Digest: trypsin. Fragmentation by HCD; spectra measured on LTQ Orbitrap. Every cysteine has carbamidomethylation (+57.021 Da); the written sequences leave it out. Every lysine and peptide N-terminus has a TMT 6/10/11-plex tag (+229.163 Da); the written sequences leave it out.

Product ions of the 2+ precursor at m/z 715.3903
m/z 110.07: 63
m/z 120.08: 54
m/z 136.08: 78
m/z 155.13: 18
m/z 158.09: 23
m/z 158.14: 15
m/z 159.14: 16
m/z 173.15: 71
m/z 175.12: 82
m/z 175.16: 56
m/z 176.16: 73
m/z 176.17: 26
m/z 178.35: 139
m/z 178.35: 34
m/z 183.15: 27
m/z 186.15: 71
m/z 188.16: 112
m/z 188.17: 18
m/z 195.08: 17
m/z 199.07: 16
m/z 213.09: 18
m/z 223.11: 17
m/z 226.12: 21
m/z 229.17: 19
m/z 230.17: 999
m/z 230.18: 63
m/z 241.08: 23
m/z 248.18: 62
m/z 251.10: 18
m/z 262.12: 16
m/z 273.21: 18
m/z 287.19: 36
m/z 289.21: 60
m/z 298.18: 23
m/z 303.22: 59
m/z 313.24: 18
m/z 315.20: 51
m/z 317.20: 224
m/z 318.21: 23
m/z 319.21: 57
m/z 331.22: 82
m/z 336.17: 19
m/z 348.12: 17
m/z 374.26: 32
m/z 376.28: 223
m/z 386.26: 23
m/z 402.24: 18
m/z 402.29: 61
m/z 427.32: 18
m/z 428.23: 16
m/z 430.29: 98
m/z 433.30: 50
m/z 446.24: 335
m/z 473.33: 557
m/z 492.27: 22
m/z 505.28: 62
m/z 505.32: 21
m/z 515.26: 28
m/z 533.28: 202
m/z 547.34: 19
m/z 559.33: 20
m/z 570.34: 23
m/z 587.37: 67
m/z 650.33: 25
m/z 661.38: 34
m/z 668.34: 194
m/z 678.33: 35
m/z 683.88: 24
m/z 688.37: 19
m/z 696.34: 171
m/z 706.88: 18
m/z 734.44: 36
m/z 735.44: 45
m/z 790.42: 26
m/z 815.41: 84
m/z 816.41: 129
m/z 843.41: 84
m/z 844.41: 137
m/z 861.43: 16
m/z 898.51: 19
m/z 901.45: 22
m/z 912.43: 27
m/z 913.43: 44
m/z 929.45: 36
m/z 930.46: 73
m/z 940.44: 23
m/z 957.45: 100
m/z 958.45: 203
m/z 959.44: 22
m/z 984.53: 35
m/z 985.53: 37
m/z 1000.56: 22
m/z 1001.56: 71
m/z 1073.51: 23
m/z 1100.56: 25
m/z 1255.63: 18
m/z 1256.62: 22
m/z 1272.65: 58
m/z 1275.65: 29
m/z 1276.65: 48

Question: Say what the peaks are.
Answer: 230.17 -> cleaved tag | 473.33 -> y2 | 446.24 -> b2 | 376.28 -> y1 | 533.28 -> b3 | 668.34 -> a4 | 696.34 -> b4 | 957.45 -> b6 | 815.41 -> a5 | 843.41 -> b5 | 331.22 -> b1 | 136.08 -> immonium Y | 587.37 -> y3 | 505.28 -> a3 | 303.22 -> a1 | 120.08 -> immonium F | 985.53 -> y6 13C | 734.44 -> y4 | 929.45 -> a6 | 678.33 -> b4-H2O | 984.53 -> y6 | 515.26 -> b3-H2O | 570.34 -> y3-NH3 | 428.23 -> b2-H2O

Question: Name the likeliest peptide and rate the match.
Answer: TDSYFNPK
Confidence: 0.99

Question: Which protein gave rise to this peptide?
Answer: tRNA (guanine(27)-N(2))-dimethyltransferase (TRMT1L, Q7Z2T5, Homo sapiens), residues 248 to 255 (shared; other genes: 1).

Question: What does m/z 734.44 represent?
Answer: m/z 734.44, ion y4, the last 4 residues (FNPK), charge 1+.

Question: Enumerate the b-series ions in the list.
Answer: b1, b2, b3, b4, b5 and b6.

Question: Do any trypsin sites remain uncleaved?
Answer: Missed sites: 0.